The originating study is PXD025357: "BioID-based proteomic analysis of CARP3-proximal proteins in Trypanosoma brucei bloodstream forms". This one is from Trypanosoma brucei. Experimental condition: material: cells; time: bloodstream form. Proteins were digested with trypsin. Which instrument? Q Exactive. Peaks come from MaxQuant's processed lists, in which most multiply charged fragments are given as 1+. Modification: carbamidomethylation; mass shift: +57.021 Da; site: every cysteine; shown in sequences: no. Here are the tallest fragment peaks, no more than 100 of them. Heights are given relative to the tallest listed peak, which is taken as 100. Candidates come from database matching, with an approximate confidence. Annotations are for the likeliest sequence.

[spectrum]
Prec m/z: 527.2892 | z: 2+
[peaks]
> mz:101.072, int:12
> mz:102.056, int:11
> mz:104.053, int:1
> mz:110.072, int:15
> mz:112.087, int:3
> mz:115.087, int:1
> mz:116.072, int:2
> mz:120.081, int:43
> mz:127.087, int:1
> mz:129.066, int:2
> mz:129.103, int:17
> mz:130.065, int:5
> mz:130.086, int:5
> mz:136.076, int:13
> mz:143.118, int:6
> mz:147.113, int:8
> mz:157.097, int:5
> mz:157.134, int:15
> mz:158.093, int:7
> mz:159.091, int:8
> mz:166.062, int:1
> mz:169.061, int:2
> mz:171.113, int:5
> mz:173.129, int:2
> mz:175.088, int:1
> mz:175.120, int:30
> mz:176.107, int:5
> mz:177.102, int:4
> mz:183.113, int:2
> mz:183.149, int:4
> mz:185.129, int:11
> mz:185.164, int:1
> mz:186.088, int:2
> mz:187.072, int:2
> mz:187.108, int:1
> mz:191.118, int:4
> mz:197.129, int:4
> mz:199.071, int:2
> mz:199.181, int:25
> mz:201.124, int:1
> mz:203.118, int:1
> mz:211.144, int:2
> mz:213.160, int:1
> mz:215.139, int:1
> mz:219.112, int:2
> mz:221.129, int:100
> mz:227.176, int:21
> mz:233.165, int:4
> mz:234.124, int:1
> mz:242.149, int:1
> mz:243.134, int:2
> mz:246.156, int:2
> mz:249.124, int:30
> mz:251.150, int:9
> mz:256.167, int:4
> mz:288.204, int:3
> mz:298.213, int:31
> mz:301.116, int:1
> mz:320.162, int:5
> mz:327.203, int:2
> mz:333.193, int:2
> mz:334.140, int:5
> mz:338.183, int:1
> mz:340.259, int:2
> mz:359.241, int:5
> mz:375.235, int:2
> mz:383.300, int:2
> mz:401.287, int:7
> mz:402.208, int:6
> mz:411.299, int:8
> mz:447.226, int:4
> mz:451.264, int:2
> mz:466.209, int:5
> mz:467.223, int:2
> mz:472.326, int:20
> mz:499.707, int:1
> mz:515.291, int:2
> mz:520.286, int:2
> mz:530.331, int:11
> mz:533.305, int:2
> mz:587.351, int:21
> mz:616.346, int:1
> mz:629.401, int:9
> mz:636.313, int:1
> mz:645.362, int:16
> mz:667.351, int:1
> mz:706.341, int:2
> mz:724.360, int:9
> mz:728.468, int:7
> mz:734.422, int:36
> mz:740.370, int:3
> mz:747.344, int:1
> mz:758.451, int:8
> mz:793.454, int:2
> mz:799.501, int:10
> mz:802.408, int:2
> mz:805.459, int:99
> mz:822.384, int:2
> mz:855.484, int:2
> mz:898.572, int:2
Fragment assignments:
175.120  y1
246.156  y2
359.241  y3
472.326  y4
587.351  y5
734.422  y6
805.459  y7
249.124  b2
320.162  b3
158.093  y1-NH3
221.129  a2
157.134  internal IA-CO
185.129  internal IA
191.118  internal FA-CO
199.181  internal LI-CO
219.112  internal FA
227.176  internal LI
298.213  internal LIA
334.140  internal AFD
447.226  internal AFDL
112.087  immonium R-NH3
120.081  immonium F
Match: TFAFDLIAR
ID confidence: firm
Mods: none | Molecular formula: C50H76N12O13 | Explained intensity: 62% | Protein match: Proteasome regulatory non-ATP-ase subunit 9 (Tb10.61.0600, Q387U2) | Taxon: Trypanosoma brucei | Neutral mass: 1052.564 Da | Order taken from the database: T1-F2